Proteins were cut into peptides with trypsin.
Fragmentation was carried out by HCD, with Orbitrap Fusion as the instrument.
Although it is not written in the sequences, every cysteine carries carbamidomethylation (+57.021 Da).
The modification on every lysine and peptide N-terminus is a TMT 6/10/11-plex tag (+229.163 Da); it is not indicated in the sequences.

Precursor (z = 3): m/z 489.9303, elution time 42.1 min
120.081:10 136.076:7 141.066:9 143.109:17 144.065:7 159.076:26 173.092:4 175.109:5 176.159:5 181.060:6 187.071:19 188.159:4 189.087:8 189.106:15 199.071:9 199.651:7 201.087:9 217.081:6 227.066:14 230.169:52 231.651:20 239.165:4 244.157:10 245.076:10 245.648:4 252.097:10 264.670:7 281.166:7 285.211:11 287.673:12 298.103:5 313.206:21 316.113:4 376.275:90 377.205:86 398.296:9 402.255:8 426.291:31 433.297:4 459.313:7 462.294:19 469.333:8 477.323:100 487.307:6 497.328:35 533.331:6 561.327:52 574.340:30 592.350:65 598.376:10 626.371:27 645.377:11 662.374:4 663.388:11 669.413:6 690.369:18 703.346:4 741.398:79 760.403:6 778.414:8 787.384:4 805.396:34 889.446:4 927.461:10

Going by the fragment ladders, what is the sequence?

The neutral mass calculated from the precursor m/z 489.9303 and charge 3+ is 1466.769 Da.

The y series goes from the C-terminus, and its starting value is water plus a proton (19.018):
y1 376.275: +357.257 = K(+229.16)
y2 477.323: +101.048 = T
y3 592.350: +115.027 = D
y4 663.388: +71.038 = A
y5 778.414: +115.026 = D
Step from the final y ion to the whole peptide (MH+): 689.36 = residues not identified by this step

Reading the b ions from the N-terminus, with a proton (1.007) as the start:
b1 377.205: +376.198 = M(+15.99) with the terminal +229.16
b3 561.327: +184.122 = a gap that could be A + L/I
b4 690.369: +129.042 = E
b5 805.396: +115.027 = D

Reading, N- to C-terminus: M(+15.99)<184.122>EDADTK (unresolved stretches are given as masses).

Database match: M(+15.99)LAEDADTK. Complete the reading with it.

LA accounts for the 184.122 gap (calc. 184.121).
Total: 1466.769 Da calculated, 1466.769 Da from the precursor.

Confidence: firm
Peak assignments: 159.076 internal DA-CO; 173.092 internal AE-CO; 187.071 internal DA; 189.087 internal DT-CO; 199.071 internal DT-H2O; 201.087 internal AE; 217.081 internal DT; 227.066 internal ED-H2O; 230.169 cleaved tag; 239.165 y2^2; 245.076 internal ED; 287.673 y3-H2O^2; 298.103 internal AED-H2O; 316.113 internal AED; 376.275 y1; 377.205 b1; 426.291 b2-CH4SO; 459.313 y2-H2O; 462.294 a2; 477.323 y2; 497.328 b3-CH4SO; 533.331 a3; 561.327 b3; 574.340 y3-H2O; 592.350 y3; 626.371 b4-CH4SO; 645.377 y4-H2O; 662.374 a4; 663.388 y4; 690.369 b4; 741.398 b5-CH4SO; 760.403 y5-H2O; 778.414 y5; 787.384 b5-H2O; 805.396 b5; 889.446 y6-H2O; 927.461 b7-CH4SO